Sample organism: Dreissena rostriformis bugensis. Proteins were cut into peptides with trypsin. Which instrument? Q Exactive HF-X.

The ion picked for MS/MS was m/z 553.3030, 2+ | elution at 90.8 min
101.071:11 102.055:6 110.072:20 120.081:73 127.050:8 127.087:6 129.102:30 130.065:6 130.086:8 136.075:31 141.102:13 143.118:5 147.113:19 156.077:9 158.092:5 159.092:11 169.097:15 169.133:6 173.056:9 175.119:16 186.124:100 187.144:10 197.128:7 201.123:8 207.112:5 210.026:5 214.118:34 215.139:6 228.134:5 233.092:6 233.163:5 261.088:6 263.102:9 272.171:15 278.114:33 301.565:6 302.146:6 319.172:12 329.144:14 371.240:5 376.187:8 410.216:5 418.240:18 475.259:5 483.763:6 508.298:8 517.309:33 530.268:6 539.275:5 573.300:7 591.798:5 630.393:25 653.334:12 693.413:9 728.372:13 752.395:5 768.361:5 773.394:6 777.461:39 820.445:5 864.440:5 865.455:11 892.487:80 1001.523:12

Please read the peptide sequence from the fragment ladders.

The precursor, m/z 553.3030 with charge state 2+, has neutral mass 1104.591 Da.

y ladder from the C-terminus, baseline water + proton = 19.018:
y1 175.119: +156.101 = R
y3 319.172: +144.053 = a gap that could be G + S
y4 418.240: +99.068 = V
y5 517.309: +99.069 = V
y6 630.393: +113.084 = L/I
y7 777.461: +147.068 = F
y8 892.487: +115.026 = D
MH+ minus the last y ion: 213.11 = a gap that could be G + R, or N + V

b series (read from the N-terminus; start 1.007, a proton):
b2 214.118: +213.111 = a gap that could be G + R, or N + V
b3 329.144: +115.026 = D

These steps get as far as <gap 213.111>DFLVV<gap 144.053>R, leaving the gaps open. L stands for leucine or isoleucine, which have the same mass.

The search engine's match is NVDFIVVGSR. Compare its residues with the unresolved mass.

213.111: NV, 213.111 by calculation
144.053: GS, 144.053 by calculation
Calculated mass 1104.593 Da; observed 1104.591 Da.

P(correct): 99%
Annotation: 175.119 (y1+) | 319.172 (y3+) | 418.240 (y4+) | 517.309 (y5+) | 630.393 (y6+) | 777.461 (y7+) | 892.487 (y8+) | 214.118 (b2+) | 329.144 (b3+) | 158.092 (y1-NH3+) | 302.146 (y3-NH3+) | 186.124 (a2+) | 263.102 (internal DF) | 376.187 (internal DFI) | 120.081 (imm F)